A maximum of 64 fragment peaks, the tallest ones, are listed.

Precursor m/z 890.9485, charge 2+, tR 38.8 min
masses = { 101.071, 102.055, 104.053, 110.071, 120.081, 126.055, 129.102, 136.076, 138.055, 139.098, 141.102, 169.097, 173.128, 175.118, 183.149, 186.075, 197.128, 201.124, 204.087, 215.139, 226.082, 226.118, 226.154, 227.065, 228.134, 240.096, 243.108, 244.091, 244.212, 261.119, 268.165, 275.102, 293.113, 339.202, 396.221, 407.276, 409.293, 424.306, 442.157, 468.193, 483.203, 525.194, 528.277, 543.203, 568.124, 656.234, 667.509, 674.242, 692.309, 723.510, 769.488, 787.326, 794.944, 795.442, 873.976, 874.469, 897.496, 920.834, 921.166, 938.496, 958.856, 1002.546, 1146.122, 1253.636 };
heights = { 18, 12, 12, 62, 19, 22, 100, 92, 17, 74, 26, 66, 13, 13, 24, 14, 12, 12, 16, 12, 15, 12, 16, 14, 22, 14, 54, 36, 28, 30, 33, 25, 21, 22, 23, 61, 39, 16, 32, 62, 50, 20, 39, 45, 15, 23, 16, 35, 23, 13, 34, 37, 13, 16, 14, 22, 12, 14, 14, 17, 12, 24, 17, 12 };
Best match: [Acetyl]-MMHTMIKPIGAPAVQN
Estimated confidence: fairly high, 90%
Not ruled out: none found
Chemical formula: C77H129N21O21S3
Calculated mass: 1779.8834 Da
Precursor error: -0.5 ppm
Explained intensity: 31%
Cleavages seen: 6 of 15
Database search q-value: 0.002
Protein's organism: Diaphorina citri
Precursor neutral mass: 1779.882 Da
Residues the ladder does not order: M1-H3, K7-A11, P12-V14, Q15-N16
Fragment matches: immonium Q = 101.071, immonium M = 104.053, immonium H = 110.071, internal GAP = 226.118, y2-H2O+ = 243.108, y2-NH3+ = 244.091, y2+ = 261.119, internal PIG = 268.165, internal PIGA = 339.202, internal PAVQ = 396.221, b3+ = 442.157, b4-H2O+ = 525.194, y5+ = 528.277, b4+ = 543.203, b5-H2O+ = 656.234, b5+ = 674.242, b6+ = 787.326

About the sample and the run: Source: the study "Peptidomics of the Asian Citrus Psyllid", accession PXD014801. The sample derives from Diaphorina citri. Peptides extracted with phenol, chloroform/methanol or TCA/acetone methods, separated by centrifugal ultrafiltration, desalted, and analysed by high-resolution LC-MS/MS on an Orbitrap Fusion Lumos. Keep in mind that nobody digested this sample with a protease before measuring it. For these measurements the instrument was Orbitrap Fusion Lumos.